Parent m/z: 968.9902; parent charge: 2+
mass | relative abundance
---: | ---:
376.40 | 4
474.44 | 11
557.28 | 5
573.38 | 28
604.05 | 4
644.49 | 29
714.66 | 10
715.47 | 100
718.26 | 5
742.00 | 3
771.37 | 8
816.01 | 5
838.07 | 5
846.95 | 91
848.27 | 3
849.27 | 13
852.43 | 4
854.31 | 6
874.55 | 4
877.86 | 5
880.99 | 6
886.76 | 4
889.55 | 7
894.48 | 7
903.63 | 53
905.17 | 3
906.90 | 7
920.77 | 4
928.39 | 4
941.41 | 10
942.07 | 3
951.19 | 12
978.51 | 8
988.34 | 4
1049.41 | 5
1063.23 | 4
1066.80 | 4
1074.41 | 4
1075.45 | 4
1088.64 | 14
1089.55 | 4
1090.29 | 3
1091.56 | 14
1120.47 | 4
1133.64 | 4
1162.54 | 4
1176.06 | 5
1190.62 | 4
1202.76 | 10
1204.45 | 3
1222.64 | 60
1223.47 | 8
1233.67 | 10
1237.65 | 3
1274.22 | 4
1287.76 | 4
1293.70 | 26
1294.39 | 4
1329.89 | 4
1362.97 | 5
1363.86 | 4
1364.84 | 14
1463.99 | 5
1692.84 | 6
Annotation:
| m/z | ion |
|---|---|
| 849.27 | y7 |
| 1222.64 | y10 +PEF |
| 1293.70 | y11 +A |
| 1364.84 | y12 +A |
| 474.44 | b2 +[TMT6plex]-ML |
| 573.38 | b3 +V |
| 644.49 | b4 +A |
| 715.47 | b5 +A |
| 1088.64 | b8 +PEF |
| 1202.76 | b9 +N |
| 1692.84 | b13 |
| 557.28 | y5-H2O |
| 978.51 | y8-H2O |
| 1089.55 | b8 isotope |
| 1223.47 | y10 isotope |
Likeliest peptide: [TMT6plex]-MLVAAPEFNC[Carbamidomethyl]SNEIL
Probability: 99%
Monoisotopic mass: 1935.9637 Da
Precursor error: +1.1 ppm
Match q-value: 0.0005
Neutral mass: 1935.966 Da
Order not fixed by the main ion series: M1-L2, P6-F8, C10-E13

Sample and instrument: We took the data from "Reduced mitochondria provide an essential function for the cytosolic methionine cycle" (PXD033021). In terms of species, the sample is from Paratrimastix pyriformis. Sample details: material: cells; tmt channels: differential centrifugation subcellular fractions (LOPIT). Digestion: trypsin. MS/MS on Orbitrap Fusion, fragmentation by CID. Expect fragment mass errors of up to 0.5 m/z.